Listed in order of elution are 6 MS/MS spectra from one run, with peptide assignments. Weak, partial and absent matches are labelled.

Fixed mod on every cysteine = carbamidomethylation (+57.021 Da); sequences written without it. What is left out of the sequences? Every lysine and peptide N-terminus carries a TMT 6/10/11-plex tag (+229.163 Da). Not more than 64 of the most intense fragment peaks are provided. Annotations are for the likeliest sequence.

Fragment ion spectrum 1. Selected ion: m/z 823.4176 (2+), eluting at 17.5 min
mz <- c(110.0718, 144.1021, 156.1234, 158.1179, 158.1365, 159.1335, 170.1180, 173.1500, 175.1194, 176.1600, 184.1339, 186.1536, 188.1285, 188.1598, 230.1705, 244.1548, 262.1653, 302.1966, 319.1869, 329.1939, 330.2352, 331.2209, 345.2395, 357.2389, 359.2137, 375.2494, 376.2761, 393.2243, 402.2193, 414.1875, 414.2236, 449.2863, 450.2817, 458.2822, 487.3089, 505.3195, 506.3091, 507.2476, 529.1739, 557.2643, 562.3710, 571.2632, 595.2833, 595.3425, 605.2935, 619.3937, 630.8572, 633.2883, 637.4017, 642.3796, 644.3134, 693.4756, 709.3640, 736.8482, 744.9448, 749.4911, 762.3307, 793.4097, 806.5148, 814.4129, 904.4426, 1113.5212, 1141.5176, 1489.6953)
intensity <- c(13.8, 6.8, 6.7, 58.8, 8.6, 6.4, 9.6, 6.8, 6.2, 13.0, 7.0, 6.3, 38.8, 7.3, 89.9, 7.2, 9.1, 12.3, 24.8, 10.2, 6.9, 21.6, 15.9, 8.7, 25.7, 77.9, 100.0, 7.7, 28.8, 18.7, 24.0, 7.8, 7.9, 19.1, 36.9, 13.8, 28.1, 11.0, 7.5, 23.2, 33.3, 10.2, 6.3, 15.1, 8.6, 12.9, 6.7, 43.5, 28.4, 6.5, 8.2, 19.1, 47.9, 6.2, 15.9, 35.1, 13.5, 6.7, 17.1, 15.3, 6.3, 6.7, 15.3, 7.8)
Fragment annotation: {"y1 +K": 376.2761, "y2 +E": 505.3195, "y3 +H": 642.3796, "y8^2": 644.3134, "b1 +E": 359.2137, "b2 +V": 458.2822, "b3 +H": 595.3425, "b4 +E[Cation:Ca]": 762.3307, "b7 +ELH": 1141.5176, "b7^2": 571.2632, "y2-H2O": 487.3089, "a1": 331.2209, "a7": 1113.5212, "precursor-H2O^2": 814.4129, "imm. H": 110.0718, "cleaved tag": 230.1705}
Peptide candidates: {"EVHEELHEK + a calcium ion in place of two protons (+37.947 Da) (site open)": "90%"}
Protein's organism: Mus musculus

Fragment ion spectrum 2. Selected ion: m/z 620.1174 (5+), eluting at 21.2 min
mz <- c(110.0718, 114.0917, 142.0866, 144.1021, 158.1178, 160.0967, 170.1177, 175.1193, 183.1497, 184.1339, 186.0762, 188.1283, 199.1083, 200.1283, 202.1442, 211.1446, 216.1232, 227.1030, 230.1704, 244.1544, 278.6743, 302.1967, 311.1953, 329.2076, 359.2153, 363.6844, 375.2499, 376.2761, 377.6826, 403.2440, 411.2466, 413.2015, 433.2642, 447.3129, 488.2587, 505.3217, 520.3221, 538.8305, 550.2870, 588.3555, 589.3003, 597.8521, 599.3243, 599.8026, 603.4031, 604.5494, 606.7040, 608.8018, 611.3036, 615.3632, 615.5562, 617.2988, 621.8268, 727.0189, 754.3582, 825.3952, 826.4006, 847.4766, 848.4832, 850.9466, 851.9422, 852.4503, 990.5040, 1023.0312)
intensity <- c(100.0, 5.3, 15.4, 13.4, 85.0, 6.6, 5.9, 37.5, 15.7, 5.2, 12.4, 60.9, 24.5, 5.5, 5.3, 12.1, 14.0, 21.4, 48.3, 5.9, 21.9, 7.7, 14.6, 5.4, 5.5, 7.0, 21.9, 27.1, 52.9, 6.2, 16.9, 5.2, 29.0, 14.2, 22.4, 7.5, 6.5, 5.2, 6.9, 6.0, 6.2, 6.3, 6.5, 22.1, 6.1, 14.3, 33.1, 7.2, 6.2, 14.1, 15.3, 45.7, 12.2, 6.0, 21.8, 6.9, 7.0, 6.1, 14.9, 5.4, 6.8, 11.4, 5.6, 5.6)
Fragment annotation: {"y1 +R": 175.1193, "y3 +VH": 411.2466, "y5^2 +PI": 311.1953, "y7 +PE": 847.4766, "y17^2": 1023.0312, "b1 +E": 359.2153, "b2 +E": 488.2587, "b3 +E": 617.2988, "b4 +H": 754.3582, "b4^2": 377.6826, "b5 +A": 825.3952, "b5^2": 413.2015, "a3": 589.3003, "imm. H": 110.0718, "cleaved tag": 230.1704, "b5+i": 826.4006, "y7+i": 848.4832}
Peptide candidates: {"EEEHAPEPIVHREEEHAPEPIVHR at M+1": "90%"}
Modified residues: only the fixed ones; Monoisotopic mass: 3094.5423 Da; Matched intensity: 39%; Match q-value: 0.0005; Protein's organism: Mus musculus; Order not shown by the fragments: P6-E7, P8-A17, P18-E19, P20-I21, V22-H23

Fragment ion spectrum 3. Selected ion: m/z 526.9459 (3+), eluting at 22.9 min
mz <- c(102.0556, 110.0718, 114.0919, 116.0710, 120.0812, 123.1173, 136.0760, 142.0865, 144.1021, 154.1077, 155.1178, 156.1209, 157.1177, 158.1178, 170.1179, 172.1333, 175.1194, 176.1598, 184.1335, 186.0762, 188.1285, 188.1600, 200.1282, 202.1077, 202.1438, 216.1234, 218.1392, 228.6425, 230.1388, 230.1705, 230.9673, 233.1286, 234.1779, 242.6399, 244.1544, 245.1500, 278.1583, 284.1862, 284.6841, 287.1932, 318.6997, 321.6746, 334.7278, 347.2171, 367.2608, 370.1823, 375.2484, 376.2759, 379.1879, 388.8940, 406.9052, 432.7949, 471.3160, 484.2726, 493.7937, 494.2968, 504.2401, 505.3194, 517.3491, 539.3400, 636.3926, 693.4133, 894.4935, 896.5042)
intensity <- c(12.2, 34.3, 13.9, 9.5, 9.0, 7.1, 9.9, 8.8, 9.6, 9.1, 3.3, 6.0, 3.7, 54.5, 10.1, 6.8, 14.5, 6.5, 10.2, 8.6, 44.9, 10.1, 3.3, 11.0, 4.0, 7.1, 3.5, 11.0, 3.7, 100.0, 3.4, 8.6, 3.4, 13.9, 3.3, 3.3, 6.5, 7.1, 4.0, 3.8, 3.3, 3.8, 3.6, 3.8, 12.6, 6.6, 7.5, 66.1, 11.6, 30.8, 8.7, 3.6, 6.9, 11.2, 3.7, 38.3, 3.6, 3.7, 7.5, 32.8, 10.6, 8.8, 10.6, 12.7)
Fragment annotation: {"y1 +K": 376.2759, "y2 +Y": 539.3400, "y3 +P": 636.3926, "y3^2": 318.6997, "y4 +G": 693.4133, "b2 +TH[Oxidation]": 484.2726, "b2^2": 242.6399, "b3^2 +A": 278.1583, "b4^2 +S": 321.6746, "b5^2 +D": 379.1879, "b5-H2O^2": 370.1823, "imm. E": 102.0556, "imm. H": 110.0718, "imm. Y": 136.0760, "cleaved tag": 230.1705}
Peptide candidates: {"TH[Oxidation]ASDEGPYK": "65%"}

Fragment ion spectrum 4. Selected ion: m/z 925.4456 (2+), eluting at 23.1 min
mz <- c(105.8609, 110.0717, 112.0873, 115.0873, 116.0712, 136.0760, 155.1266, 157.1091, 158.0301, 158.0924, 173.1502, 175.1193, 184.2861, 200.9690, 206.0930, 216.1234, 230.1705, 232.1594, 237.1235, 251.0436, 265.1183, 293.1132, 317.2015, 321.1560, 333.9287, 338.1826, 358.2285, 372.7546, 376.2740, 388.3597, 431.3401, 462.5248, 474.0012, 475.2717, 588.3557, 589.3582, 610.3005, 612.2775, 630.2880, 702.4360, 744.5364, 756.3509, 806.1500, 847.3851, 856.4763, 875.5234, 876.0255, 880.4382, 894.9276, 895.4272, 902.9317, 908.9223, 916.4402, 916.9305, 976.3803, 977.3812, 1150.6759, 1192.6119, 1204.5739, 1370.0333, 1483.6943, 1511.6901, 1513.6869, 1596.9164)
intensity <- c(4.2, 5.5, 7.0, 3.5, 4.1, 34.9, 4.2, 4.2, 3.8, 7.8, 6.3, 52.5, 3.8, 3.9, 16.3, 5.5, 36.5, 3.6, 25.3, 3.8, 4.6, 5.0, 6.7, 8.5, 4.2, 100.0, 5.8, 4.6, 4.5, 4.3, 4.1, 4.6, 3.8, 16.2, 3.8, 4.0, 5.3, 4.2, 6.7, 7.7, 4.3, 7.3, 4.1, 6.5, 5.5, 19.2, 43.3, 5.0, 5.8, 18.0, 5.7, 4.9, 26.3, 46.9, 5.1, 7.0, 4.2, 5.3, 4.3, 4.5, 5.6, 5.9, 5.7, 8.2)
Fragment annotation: {"y1 +R": 175.1193, "y2 +Y": 338.1826, "y4 +YE": 630.2880, "y7 +GCE": 976.3803, "b1 +S": 317.2015, "b3 +TG": 475.2717, "b4 +L": 588.3557, "b9^2": 610.3005, "b11 +YE": 1511.6901, "b11^2": 756.3509, "y1-H2O": 157.1091, "y1-NH3": 158.0924, "y2-NH3": 321.1560, "y4-H2O": 612.2775, "b6-NH3": 856.4763, "internal-EY-CO": 265.1183, "internal-EY": 293.1132, "imm. R-NH3": 112.0873, "imm. Y": 136.0760, "cleaved tag": 230.1705, "b4+i": 589.3582, "y7+i": 977.3812}
Peptide candidates: {"STGLREGCEYEYR at M+1": "99%"}
Modified residues: only the fixed ones; Monoisotopic mass: 1847.8675 Da; Matched intensity: 48%; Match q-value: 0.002; Protein's organism: Mus musculus; Order not shown by the fragments: T2-G3, R5-E6, G7-E9, Y10-E11

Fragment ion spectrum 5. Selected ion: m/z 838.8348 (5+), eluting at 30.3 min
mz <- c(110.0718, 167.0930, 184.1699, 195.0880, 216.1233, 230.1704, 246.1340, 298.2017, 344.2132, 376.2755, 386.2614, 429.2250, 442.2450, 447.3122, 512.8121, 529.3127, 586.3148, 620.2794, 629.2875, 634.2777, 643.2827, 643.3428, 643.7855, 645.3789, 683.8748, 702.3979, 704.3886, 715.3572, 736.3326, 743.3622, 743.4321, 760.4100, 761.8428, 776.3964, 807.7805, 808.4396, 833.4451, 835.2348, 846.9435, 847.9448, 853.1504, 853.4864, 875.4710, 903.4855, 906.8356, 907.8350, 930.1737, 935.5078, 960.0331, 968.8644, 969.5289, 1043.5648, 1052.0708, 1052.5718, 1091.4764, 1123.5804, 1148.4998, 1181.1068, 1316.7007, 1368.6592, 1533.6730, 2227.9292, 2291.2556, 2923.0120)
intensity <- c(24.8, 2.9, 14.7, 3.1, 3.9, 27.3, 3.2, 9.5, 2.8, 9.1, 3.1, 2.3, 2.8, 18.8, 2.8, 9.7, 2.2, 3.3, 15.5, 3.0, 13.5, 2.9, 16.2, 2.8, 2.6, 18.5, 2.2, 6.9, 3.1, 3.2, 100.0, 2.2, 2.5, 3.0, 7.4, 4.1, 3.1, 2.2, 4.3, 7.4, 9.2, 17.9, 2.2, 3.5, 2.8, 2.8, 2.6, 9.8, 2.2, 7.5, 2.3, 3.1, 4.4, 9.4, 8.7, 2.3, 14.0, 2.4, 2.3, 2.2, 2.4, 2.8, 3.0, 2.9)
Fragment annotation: {"y1 +K": 376.2755, "y2 +A": 447.3122, "y6": 875.4710, "y8^2 +KG": 645.3789, "y10^2 +GG": 702.3979, "y13^2 +SSD": 846.9435, "y14^2 +I": 903.4855, "y15^2 +I": 960.0331, "y17^2 +PS": 1052.0708, "y19^3 +PK": 853.1504, "y21^3 +SC": 935.5078, "b1 +N": 344.2132, "b4 +QGG": 586.3148, "b5 +E": 715.3572, "b9": 1091.4764, "b10 +G": 1148.4998, "b11^2 +H": 643.2827, "b13^2 +VS": 736.3326, "y5-H2O": 760.4100, "y17-NH3^2": 1043.5648, "b11-H2O^2": 634.2777, "imm. H": 110.0718, "cleaved tag": 230.1704, "b11^2+i": 643.7855, "y19^3+i": 853.4864, "y17^2+i": 1052.5718}
Peptide candidates: {"NQGGESSSN[Deamidated]GHVSCPKPSIISSDGGKGPSEDAK at M+2": "90%"}
Modified residues: deamidation on N9; Monoisotopic mass: 4187.1212 Da; Matched intensity: 48%; Protein's organism: Mus musculus; Order not shown by the fragments: Q2-G4, S6-N9, P15-K16, P17-S18, S21-D23, K26-G27, P28-D31

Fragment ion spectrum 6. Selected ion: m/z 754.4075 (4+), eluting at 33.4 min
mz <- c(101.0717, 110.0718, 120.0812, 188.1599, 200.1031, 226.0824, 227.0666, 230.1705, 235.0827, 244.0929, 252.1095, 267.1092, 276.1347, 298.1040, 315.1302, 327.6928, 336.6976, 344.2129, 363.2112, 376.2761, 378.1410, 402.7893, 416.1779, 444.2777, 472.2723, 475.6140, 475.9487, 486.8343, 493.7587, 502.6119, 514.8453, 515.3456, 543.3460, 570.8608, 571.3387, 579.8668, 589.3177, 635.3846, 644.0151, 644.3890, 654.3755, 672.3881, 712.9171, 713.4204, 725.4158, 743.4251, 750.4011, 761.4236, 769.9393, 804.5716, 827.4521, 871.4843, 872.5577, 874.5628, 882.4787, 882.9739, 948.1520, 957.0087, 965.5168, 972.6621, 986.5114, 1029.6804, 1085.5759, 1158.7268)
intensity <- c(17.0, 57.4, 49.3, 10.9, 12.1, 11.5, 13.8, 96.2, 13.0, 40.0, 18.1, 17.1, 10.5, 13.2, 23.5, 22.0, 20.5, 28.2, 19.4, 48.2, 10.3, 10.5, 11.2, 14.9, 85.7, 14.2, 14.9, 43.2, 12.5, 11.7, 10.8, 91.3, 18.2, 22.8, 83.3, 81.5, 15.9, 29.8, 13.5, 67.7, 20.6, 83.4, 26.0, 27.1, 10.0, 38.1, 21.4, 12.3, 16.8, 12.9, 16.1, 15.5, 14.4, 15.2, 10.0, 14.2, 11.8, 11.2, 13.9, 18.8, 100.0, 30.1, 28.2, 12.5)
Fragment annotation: {"y1 +K": 376.2761, "y3 +AK": 804.5716, "y3^2": 402.7893, "y5 +PA": 972.6621, "y5^2": 486.8343, "y6 +G": 1029.6804, "y6^2": 515.3456, "y7 +E": 1158.7268, "y7^2": 579.8668, "y8^2 +E": 644.3890, "y9^2 +H": 712.9171, "y9^3": 475.6140, "y10^2 +N": 769.9393, "y11^2 +D": 827.4521, "b1 +N": 344.2129, "b2 +Q": 472.2723, "b3 +V": 571.3387, "b4 +T": 672.3881, "b5 +A": 743.4251, "b6 +Q": 871.4843, "b7 +D": 986.5114, "b8 +V": 1085.5759, "y7-H2O^2": 570.8608, "y8-H2O^2": 635.3846, "y10-NH3^2": 761.4236, "y12-H2O^2": 882.4787, "y12-NH3^2": 882.9739, "b4-H2O": 654.3755, "b5-H2O": 725.4158, "a2": 444.2777, "a3": 543.3460, "internal-AQ": 200.1031, "internal-QD": 244.0929, "internal-NH": 252.1095, "internal-HE": 267.1092, "internal-FQ": 276.1347, "internal-AQD": 315.1302, "internal-TAQD": 416.1779, "imm. Q": 101.0717, "imm. H": 110.0718, "imm. F": 120.0812, "cleaved tag": 230.1705, "y9^3+i": 475.9487, "y9^2+i": 713.4204}
Peptide candidates: {"NQVTAQDVFQDNHEEGPAAKK at M+1": "99%"}
Modified residues: only the fixed ones; Monoisotopic mass: 3012.5873 Da; Matched intensity: 84%; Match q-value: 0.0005; Protein's organism: Mus musculus; Order not shown by the fragments: F9-Q10, P17-A18, A19-K20

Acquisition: This sample is of Mus musculus origin. Sample conditions: strain: C57BL/6 background; material: tibialis anterior muscle; health: mixed: healthy and Duchenne muscular dystrophy models; time: 16 weeks of age; multiplexed genotypes: wild type, mdx, mdx52 (3 mice each); fraction: IEF fraction 71. Enzymatic digestion was performed using trypsin. Peptides were fragmented with HCD and the spectra were recorded on Q Exactive.